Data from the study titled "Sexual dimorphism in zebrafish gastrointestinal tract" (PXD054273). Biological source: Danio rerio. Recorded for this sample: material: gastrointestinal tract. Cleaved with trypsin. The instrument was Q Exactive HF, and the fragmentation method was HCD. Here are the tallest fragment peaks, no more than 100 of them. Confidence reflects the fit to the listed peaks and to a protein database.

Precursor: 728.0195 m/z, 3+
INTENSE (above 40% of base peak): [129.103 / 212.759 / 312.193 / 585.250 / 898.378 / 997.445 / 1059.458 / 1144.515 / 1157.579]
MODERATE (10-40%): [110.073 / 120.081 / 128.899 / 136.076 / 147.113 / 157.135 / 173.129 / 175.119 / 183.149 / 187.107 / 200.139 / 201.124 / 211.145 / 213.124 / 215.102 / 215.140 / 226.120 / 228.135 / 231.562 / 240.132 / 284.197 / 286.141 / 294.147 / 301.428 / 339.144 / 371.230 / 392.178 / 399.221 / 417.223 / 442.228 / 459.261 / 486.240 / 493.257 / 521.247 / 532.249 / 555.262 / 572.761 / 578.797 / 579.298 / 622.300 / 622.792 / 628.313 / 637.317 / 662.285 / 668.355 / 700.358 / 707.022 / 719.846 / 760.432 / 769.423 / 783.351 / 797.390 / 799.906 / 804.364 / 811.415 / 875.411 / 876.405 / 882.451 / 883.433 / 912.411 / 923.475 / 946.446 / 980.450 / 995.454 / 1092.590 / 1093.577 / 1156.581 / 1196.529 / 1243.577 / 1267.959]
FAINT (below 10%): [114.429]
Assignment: GSGHM(+15.99)VPTDKPIAAFTM(+15.99)FSR
Reliability: 90%
PTMs: oxidation on M5 and oxidation on M17
Formula: C95H148N26O29S2
Calculated monoisotopic mass: 2181.0347 Da
Precursor error: +0.9 ppm
Explained intensity: 29%
Backbone bonds with an ion: 9 of 19
Organism: Danio rerio
Residues whose order the peaks leave open: G1-H4, M5-V6, P7-T8, P11-I12, F15-S19
Fragment ions:
* 898.378 = b9
* 585.250 = b6
* 1157.579 = y10 13C
* 1156.581 = y10
* 946.446 = y8
* 120.081 = F immonium
* 783.351 = b8
* 995.454 = b19-H2O 2+
* 521.247 = b6-CH4SO
* 175.119 = y1
* 882.451 = y8-CH4SO
* 1092.590 = y10-CH4SO
* 668.355 = y12-CH4SO 2+
* 811.415 = y7-CH4SO
* 804.364 = y6
* 442.228 = internal PTDK
* 700.358 = y12 2+
* 392.178 = b8 2+
* 339.144 = b4
* 578.797 = y10 2+
* 875.411 = y7
* 110.073 = H immonium